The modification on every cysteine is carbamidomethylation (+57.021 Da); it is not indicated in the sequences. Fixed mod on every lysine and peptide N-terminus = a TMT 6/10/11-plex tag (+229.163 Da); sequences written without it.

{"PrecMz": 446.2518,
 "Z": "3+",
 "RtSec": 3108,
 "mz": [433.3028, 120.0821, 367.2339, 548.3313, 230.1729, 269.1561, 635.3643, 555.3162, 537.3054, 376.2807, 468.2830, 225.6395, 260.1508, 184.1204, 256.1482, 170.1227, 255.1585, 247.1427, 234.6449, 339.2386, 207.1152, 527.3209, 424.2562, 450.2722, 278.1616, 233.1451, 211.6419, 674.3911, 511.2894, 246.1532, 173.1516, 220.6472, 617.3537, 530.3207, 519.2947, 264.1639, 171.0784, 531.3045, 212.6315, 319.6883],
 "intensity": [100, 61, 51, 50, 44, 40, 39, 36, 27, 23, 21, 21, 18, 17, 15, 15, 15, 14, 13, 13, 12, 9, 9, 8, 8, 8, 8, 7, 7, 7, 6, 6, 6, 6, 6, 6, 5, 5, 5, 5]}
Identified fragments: y1+ = 376.2807, y2+ = 433.3028, y3+ = 548.3313, y4+ = 635.3643, b1+ = 367.2339, b1++ = 184.1204, b2+ = 468.2830, b2++ = 234.6449, b3+ = 555.3162, b3++ = 278.1616, y3-H2O+ = 530.3207, y3-NH3+ = 531.3045, y4-H2O+ = 617.3537, b2-H2O+ = 450.2722, b2-H2O++ = 225.6395, b3-H2O+ = 537.3054, b3-H2O++ = 269.1561, a1+ = 339.2386, a3+ = 527.3209, imm(F) = 120.0821, intact tag = 230.1729
Assignment: HTSFSN(+0.98)GK
Match probability: 0.99
Molecular formula: C53[13C]8H95N13[15N]2O18 | Calculated monoisotopic mass: 1335.7189 Da | Mass error: +11.0 ppm | Taxon: Desulfitobacterium hafniense | Measured neutral mass: 1335.734 Da | Stretches of unproven order: none

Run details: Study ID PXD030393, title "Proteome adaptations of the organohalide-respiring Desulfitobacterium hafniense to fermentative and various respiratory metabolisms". Sampled organism(s): Desulfitobacterium hafniense DCB-2. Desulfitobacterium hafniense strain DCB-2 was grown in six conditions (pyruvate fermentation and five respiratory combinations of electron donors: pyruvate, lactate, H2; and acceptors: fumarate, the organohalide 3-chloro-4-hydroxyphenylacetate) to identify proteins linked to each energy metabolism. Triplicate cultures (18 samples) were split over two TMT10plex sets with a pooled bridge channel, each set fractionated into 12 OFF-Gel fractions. Conditions of this sample: strain: DCB-2; material: cells; extract: OFF-Gel peptide fraction; fraction: 09. Protease: trypsin. The spectra come from Orbitrap Fusion Lumos, and fragmentation was by HCD.